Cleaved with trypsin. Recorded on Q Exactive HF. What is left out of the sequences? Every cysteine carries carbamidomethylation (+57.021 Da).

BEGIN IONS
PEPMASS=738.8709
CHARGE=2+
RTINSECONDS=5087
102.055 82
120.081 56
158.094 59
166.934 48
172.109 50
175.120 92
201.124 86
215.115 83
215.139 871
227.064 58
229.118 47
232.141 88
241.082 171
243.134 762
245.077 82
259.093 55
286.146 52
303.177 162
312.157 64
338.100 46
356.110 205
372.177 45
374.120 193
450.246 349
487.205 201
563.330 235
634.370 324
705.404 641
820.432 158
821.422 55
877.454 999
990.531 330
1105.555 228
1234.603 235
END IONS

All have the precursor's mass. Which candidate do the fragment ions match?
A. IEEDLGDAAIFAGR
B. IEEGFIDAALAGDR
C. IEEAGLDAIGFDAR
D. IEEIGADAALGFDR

(A)
How many b and y ions does each candidate match? 15 for A, 5 for B, 5 for C and 5 for D.

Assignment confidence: 99%
Explained peaks: {"y1": 175.120, "y2": 232.141, "y3": 303.177, "y4": 450.246, "y5": 563.330, "y6": 634.370, "y7": 705.404, "y8": 820.432, "y9": 877.454, "y10": 990.531, "y11": 1105.555, "y12": 1234.603, "b2": 243.134, "b3": 372.177, "b4": 487.205, "y1-NH3": 158.094, "y2-NH3": 215.115, "a2": 215.139, "internal-DL-CO": 201.124, "internal-ED-H2O": 227.064, "internal-DL": 229.118, "internal-EE-H2O": 241.082, "internal-ED": 245.077, "internal-EE": 259.093, "internal-EED-H2O": 356.110, "internal-EED": 374.120, "immonium E": 102.055, "immonium F": 120.081}